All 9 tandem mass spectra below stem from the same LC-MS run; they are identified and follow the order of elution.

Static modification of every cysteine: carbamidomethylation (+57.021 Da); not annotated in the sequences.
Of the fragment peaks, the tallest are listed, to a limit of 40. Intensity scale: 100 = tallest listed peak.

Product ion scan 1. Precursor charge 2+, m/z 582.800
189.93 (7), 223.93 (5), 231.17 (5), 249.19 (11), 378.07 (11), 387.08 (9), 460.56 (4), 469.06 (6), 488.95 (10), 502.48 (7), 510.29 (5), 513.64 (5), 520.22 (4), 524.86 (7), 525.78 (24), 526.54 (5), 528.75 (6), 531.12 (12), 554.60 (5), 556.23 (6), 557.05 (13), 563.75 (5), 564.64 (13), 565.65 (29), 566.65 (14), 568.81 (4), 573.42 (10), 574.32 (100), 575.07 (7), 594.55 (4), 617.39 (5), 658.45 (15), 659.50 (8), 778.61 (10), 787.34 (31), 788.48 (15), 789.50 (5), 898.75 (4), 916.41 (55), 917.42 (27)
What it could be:
1. NK[Label:13C(6)]EEAAEYAK[Label:13C(6)] | 0.99
Intensity explained: 40%; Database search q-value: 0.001; Taxon: Homo sapiens
Annotation:
* 231.17 = b2-H2O
* 249.19 = b2
* 378.07 = b3
* 387.08 = y3
* 525.78 = y9^2
* 658.45 = y6
* 659.50 = y6 M+1
* 787.34 = y7
* 788.48 = y7 M+1
* 916.41 = y8
* 917.42 = y8 M+1

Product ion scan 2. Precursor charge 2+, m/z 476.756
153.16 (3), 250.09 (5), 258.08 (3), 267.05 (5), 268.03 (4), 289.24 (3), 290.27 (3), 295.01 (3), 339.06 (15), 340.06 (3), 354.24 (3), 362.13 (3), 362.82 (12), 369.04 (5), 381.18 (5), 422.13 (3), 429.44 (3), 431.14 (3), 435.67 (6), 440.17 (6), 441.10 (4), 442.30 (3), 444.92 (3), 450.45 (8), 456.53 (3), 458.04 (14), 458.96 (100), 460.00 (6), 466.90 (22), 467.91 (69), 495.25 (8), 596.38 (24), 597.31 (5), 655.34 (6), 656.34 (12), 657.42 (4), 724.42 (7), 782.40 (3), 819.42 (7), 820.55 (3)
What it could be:
1. EVQTNDLK[Label:13C(6)] | 0.99
Intensity explained: 42%; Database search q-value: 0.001; Taxon: Homo sapiens
Annotation:
* 153.16 = y1
* 339.06 = b3-H2O
* 362.82 = y6^2
* 381.18 = y3
* 440.17 = b4-H2O
* 458.04 = b4
* 467.91 = prec-H2O^2
* 495.25 = y4
* 596.38 = y5
* 597.31 = y5 M+1
* 724.42 = y6
* 782.40 = b7-H2O

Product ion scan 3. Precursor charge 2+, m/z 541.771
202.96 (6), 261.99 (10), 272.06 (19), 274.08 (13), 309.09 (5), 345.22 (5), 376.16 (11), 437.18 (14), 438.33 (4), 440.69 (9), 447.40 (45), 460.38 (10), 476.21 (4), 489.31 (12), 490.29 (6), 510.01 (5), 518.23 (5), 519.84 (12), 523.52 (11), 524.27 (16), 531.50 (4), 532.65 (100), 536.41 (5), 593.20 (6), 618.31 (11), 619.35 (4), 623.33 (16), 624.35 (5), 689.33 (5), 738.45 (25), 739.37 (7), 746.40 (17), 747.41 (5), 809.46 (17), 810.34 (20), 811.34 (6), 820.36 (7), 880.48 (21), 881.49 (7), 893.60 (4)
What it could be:
1. MAAADSVQQR[Label:13C(6)] | 0.99
Intensity explained: 60%; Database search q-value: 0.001; Taxon: Homo sapiens
Annotation:
* 202.96 = b2
* 274.08 = b3
* 309.09 = y2
* 345.22 = b4
* 437.18 = y3
* 438.33 = y3 M+1
* 440.69 = y8^2
* 460.38 = b5
* 476.21 = y9^2
* 518.23 = y4-H2O
* 532.65 = prec-H2O^2
* 536.41 = y4
* 618.31 = a7
* 623.33 = y5
* 624.35 = y5 M+1
* 738.45 = y6
* 739.37 = y6 M+1
* 746.40 = a8
* 809.46 = y7
* 880.48 = y8
* 881.49 = y8 M+1

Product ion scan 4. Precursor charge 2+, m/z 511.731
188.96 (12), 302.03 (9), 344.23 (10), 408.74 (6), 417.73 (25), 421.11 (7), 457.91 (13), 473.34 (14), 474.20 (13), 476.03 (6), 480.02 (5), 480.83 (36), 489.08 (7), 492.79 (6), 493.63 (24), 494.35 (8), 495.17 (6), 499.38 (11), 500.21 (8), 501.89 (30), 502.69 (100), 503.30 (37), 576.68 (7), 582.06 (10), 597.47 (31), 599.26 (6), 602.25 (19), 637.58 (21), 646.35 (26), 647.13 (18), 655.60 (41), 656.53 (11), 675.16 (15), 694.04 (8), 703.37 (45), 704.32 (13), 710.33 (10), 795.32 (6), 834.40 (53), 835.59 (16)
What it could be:
1. TSMTEEYR[Label:13C(6)] | 0.99
Intensity explained: 44%; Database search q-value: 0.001; Taxon: Homo sapiens
Annotation:
* 188.96 = b2
* 302.03 = b3-H2O or y4^2
* 344.23 = y2
* 408.74 = y6-H2O^2
* 417.73 = y6^2
* 421.11 = b4
* 473.34 = y3
* 502.69 = prec-H2O^2
* 602.25 = y4
* 703.37 = y5
* 704.32 = y5 M+1
* 834.40 = y6
* 835.59 = y6 M+1

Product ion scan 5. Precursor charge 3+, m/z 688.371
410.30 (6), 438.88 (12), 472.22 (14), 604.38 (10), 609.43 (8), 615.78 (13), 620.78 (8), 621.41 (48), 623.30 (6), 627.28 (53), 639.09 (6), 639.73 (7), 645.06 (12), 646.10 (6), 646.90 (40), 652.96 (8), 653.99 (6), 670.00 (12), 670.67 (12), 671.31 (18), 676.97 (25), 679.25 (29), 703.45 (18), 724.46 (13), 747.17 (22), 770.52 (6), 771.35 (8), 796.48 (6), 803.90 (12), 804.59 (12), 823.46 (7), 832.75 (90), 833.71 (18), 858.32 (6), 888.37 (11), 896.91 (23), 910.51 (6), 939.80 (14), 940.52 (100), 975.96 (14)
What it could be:
1. LASQGDSISSQLGPIHPPPR[Label:13C(6)] | 0.99
Intensity explained: 37%; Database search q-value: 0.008; Taxon: Homo sapiens
Annotation:
* 410.30 = y7^2
* 438.88 = y8^2
* 472.22 = y4
* 609.43 = y5
* 627.28 = y18^3
* 671.31 = b14^2
* 796.48 = b16^2
* 803.90 = y15^2
* 823.46 = y16-H2O^2
* 832.75 = y16^2
* 896.91 = y17^2
* 939.80 = y18^2
* 975.96 = y19^2

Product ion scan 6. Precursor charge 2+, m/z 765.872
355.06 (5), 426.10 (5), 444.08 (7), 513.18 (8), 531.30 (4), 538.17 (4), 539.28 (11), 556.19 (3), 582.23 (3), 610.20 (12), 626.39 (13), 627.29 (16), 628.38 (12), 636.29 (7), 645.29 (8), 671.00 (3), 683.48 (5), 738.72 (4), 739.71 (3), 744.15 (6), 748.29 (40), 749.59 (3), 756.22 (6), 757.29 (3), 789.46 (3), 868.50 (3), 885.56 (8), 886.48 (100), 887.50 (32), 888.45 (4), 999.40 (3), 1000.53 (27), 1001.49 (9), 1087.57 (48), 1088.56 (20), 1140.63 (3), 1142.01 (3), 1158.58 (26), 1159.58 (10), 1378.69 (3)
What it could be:
1. DGSLASNPYSGDLTK[Label:13C(6)] | 0.99
Intensity explained: 73%; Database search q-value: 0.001; Taxon: Homo sapiens
Annotation:
* 355.06 = b4-H2O
* 426.10 = b5-H2O
* 513.18 = b6-H2O
* 531.30 = b6
* 539.28 = y5
* 626.39 = y6
* 627.29 = b7-H2O
* 636.29 = y12^2
* 645.29 = b7
* 671.00 = y13-H2O^2
* 789.46 = y7
* 868.50 = y8-H2O
* 886.48 = y8
* 887.50 = y8 M+1
* 1000.53 = y9
* 1001.49 = y9 M+1
* 1087.57 = y10
* 1088.56 = y10 M+1
* 1140.63 = y11-H2O
* 1158.58 = y11
* 1159.58 = y11 M+1
* 1378.69 = b14

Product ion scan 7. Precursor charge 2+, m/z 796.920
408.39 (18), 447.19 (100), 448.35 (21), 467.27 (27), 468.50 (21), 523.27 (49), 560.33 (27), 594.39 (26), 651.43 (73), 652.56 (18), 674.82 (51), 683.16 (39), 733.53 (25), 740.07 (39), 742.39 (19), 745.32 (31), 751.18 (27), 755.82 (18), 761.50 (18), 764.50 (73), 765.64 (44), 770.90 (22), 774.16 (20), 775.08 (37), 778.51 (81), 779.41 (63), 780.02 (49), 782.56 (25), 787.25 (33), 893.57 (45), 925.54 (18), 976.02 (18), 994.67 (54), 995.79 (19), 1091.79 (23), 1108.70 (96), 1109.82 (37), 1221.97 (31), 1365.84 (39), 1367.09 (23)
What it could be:
1. NLGSINTELQDVQR[Label:13C(6)] | 0.99
Intensity explained: 43%; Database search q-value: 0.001; Taxon: Homo sapiens
Annotation:
* 408.39 = y3
* 467.27 = b5-H2O
* 523.27 = y4
* 651.43 = y5
* 652.56 = y5 M+1
* 740.07 = y13^2
* 764.50 = y6
* 765.64 = y6 M+1
* 893.57 = y7
* 925.54 = b9-NH3
* 994.67 = y8
* 995.79 = y8 M+1
* 1108.70 = y9
* 1109.82 = y9 M+1
* 1365.84 = y12

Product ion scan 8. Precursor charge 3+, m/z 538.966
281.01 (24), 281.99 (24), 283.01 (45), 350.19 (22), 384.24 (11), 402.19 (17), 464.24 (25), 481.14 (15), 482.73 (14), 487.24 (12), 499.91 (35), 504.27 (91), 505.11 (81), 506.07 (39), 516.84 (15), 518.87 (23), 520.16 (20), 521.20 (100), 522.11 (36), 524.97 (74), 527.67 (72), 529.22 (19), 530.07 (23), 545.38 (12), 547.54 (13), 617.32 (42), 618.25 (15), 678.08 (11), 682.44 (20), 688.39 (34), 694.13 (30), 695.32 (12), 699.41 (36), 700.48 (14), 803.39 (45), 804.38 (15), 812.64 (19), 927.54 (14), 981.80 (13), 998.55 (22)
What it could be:
1. IPAVFK[Carbamyl]IDALNENK | 0.90
Intensity explained: 42%; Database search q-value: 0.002; Taxon: Bos taurus
Annotation:
* 350.19 = b6^2
* 402.19 = y7^2
* 464.24 = b8^2
* 487.24 = y4-NH3
* 499.91 = b9^2
* 504.27 = y4
* 547.54 = b10-H2O^2
* 617.32 = y5
* 618.25 = y5 M+1
* 678.08 = b12^2
* 682.44 = b6-NH3
* 688.39 = y6
* 699.41 = b6
* 700.48 = b6 M+1
* 803.39 = y7
* 804.38 = y7 M+1
* 812.64 = b7
* 927.54 = b8
* 998.55 = b9

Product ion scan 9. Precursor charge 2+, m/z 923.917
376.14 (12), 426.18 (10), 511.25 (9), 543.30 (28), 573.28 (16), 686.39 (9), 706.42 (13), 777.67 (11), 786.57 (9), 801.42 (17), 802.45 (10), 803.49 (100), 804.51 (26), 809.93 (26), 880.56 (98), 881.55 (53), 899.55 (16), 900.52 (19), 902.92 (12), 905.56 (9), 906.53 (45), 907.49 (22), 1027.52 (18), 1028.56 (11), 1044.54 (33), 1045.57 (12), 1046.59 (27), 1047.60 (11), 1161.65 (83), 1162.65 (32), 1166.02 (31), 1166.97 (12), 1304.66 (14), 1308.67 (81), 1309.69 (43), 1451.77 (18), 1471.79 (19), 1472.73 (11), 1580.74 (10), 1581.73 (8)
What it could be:
1. IDFYFDENPYFENK[Label:13C(6)] | 0.99
Intensity explained: 68%; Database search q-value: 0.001
Annotation:
* 376.14 = b3
* 511.25 = a4
* 543.30 = y4
* 686.39 = b5
* 706.42 = y5
* 801.42 = b6
* 802.45 = b6 M+1
* 803.49 = y6
* 804.51 = y6 M+1
* 809.93 = y12^2
* 899.55 = y7-H2O
* 900.52 = y7-NH3
* 1027.52 = b8-NH3
* 1044.54 = b8
* 1045.57 = b8 M+1
* 1046.59 = y8
* 1047.60 = y8 M+1
* 1161.65 = y9
* 1162.65 = y9 M+1
* 1304.66 = b10
* 1308.67 = y10
* 1309.69 = y10 M+1
* 1451.77 = b11
* 1471.79 = y11
* 1472.73 = y11 M+1
* 1580.74 = b12
* 1581.73 = b12 M+1

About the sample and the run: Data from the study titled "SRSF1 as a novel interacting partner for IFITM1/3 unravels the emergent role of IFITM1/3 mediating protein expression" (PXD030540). The material is from Homo sapiens. Streptavidin pull-down of SBP-IFITM1 or empty SBP vector from SILAC-labelled SiHa cells; light and heavy eluates mixed; FASP trypsin digestion; C18 desalting; nano-LC C18 (50 cm) Orbitrap Elite Top20 DDA. Conditions of this sample: strain: SiHa; material: cell lysate streptavidin pull-down eluate; time: 24 h after transfection; extract: streptavidin affinity purification; silac mix: SBP-IFITM1 pull-down vs SBP-empty vector pull-down. Protease used: trypsin. Fragmentation was carried out by CID, with LTQ Orbitrap Elite as the instrument. Fragment masses are of low resolution, good to about 0.5 m/z.